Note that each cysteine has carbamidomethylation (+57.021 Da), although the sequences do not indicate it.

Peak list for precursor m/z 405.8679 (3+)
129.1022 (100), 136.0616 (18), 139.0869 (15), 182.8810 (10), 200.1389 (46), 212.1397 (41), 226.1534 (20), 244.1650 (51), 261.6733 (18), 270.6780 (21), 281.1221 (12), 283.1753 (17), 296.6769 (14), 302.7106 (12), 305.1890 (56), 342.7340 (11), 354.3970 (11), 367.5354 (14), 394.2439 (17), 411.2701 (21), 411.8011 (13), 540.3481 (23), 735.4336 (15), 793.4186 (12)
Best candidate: KAT[Phospho]KS[Phospho]PAKPK [99%]
Molecular formula: C47H88N14O19P2; Theoretical neutral mass: 1214.5825 Da; Precursor mass error: -0.6 ppm; Bonds covered: 3 of 9; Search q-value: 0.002; Species: Homo sapiens; Precursor neutral mass: 1214.582 Da
Peak identities: 129.1022: y1-H2O+, 200.1389: b2+, 226.1534: y2-H2O+, 244.1650: y2+, 270.6780: y5++, 283.1753: b3-H3PO4+, 305.1890: y6-H3PO4++, 394.2439: int PAKP, 411.2701: b4-H3PO4+, 540.3481: y5+

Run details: The sample originates from Homo sapiens. The peptides result from digestion with trypsin. Which instrument? Q Exactive Plus.